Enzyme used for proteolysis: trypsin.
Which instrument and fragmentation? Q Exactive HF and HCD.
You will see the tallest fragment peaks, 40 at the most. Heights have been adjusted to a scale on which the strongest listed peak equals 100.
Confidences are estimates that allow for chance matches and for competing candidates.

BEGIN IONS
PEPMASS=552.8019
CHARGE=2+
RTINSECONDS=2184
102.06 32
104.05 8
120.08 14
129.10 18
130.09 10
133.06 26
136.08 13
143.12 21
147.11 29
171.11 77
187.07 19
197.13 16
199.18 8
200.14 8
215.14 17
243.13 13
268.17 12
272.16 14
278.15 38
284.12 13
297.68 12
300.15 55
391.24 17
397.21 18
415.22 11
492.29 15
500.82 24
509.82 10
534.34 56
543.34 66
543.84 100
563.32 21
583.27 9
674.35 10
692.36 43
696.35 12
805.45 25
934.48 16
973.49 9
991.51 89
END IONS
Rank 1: IGEIEATIMK
P(correct): 0.99
Modifications: none
Chemical formula: C48H85N11O16S
Mass error: -0.4 ppm
Share of listed intensity explained: 61%
Cleavages seen: 8 of 9
Observed mass: 1103.589 Da
Stretches of unproven order: A6-T7
Peak labels:
ion	m/z
imm. E	102.06
imm. M	104.05
y1-H2O	129.10
y1-NH3	130.09
a2	143.12
y1	147.11
b2	171.11
int GE	187.07
int TI-H2O	197.13
int TI	215.14
int EI	243.13
a3	272.16
y2	278.15
b3	300.15
y3	391.24
int IEAT	415.22
y5	563.32
y6-H2O	674.35
y6	692.36
b7-H2O	696.35
y7	805.45
y8	934.48
y9-H2O	973.49
y9	991.51